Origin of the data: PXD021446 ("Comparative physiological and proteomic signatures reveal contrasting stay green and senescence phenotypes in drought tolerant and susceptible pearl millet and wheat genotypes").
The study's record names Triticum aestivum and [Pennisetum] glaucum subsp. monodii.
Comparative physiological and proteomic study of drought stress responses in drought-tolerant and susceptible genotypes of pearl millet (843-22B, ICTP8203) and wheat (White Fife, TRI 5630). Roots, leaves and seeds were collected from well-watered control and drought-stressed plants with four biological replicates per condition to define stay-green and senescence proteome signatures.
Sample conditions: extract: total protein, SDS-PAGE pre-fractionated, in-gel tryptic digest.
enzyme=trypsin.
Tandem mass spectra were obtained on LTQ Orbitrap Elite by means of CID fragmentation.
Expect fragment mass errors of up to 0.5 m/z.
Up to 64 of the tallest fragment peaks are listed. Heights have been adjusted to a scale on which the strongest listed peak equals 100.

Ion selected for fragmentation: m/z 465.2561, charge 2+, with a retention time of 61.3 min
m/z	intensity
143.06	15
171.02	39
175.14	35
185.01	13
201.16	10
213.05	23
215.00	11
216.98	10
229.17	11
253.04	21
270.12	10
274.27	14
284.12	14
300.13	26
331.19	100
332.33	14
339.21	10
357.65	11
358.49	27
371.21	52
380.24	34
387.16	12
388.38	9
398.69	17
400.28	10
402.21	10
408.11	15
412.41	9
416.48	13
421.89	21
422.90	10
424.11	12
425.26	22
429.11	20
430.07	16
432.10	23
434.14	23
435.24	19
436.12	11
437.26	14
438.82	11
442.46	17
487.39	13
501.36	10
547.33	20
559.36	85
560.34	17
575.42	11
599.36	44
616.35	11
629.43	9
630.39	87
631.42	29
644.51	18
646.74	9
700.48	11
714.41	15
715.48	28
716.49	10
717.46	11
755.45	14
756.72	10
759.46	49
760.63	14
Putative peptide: GLEAVEGVR
Posterior probability: 0.98
Molecular formula: C39H68N12O14
Calculated mass: 928.4978 Da
Precursor neutral mass: 928.498 Da
Peak assignments: 175.14 (y1+), 274.27 (y2+), 331.19 (y3+), 559.36 (y5+), 630.39 (y6+), 759.46 (y7+), 380.24 (y7++), 171.02 (b2+), 300.13 (b3+), 371.21 (b4+), 599.36 (b6+), 755.45 (b8+), 143.06 (a2+), 560.34 (y5+ 13C), 631.42 (y6+ 13C), 760.63 (y7+ 13C)